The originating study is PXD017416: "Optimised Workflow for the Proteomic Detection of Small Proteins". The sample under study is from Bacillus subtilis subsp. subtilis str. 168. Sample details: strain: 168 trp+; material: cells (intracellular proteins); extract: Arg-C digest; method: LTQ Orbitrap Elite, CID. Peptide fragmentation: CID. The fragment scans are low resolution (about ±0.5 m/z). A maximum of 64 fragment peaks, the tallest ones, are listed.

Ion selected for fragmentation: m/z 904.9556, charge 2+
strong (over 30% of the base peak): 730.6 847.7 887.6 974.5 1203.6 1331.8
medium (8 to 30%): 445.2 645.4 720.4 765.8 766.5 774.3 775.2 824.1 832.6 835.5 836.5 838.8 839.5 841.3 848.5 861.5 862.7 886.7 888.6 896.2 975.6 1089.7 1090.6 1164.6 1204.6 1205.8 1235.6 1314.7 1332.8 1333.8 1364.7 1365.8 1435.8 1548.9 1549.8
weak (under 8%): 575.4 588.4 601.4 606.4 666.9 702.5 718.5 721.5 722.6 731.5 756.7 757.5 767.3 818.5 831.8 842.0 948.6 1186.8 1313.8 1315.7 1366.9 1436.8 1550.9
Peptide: DYAKKNDLSEAEAINK
Confidence: near certain, 99%
Elemental formula: C77H125N21O29; Bonds covered: 13 of 15; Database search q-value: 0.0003; Protein match: Phosphomethylpyrimidine synthase (thiC, P45740); Position in protein: 557-572; Organism: Bacillus subtilis; Stretches of unproven order: Y2-A3, N15-K16
Peak labels: 847.7 -> y15²⁺; 1203.6 -> y11; 974.5 -> y9; 730.6 -> y13²⁺; 1331.8 -> y12; 1204.6 -> y11 isotope; 835.5 -> b7; 1332.8 -> y12 isotope; 861.5 -> y8; 1548.9 -> b14; 1364.7 -> b12; 1549.8 -> b14 isotope; 445.2 -> y4; 896.2 -> precursor-H2O²⁺; 645.4 -> y6; 975.6 -> y9 isotope; 1164.6 -> b10; 775.2 -> b14²⁺; 1235.6 -> b11; 1089.7 -> y10; 1365.8 -> b12 isotope; 1435.8 -> b13; 720.4 -> b6; 836.5 -> b7 isotope; 774.3 -> y7; 1314.7 -> y12-NH3; 862.7 -> y8 isotope; 606.4 -> b5; 948.6 -> b8; 1313.8 -> y12-H2O; 818.5 -> b7-NH3; 1436.8 -> b13 isotope; 718.5 -> b13²⁺; 588.4 -> b5-H2O; 757.5 -> y7-NH3; 1315.7 -> y12-NH3 isotope; 702.5 -> b6-H2O